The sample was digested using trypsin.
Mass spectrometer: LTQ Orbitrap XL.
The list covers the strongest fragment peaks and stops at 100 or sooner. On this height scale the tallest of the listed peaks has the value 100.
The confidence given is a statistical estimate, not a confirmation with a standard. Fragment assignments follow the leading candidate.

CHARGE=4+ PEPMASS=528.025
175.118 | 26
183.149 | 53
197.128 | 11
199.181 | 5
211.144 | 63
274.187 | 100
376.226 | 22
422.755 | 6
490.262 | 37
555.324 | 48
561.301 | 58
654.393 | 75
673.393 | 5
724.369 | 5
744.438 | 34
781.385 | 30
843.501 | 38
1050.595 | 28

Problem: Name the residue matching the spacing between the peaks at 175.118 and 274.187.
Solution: It works out to 99.069, which fits valine (V) (residue mass 99.068).

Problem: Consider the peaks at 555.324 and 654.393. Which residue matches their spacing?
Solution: Spacing 99.069 -> valine (V), residue mass 99.068.

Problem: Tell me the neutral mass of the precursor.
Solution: In daltons, 2108.071, from (m/z − 1.00728) × 4.

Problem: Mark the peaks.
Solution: 175.118 = y1 | 274.187 = y2 | 490.262 = y4 | 561.301 = y5 | 724.369 = y6 | 781.385 = y7 | 555.324 = b5 | 654.393 = b6 | 376.226 = b7^2 | 1050.595 = b10 | 183.149 = internal PL-CO | 197.128 = internal VP | 211.144 = internal PL

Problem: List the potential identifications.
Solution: VVRAEVPLGEMFGYATDVR (secure, 99%)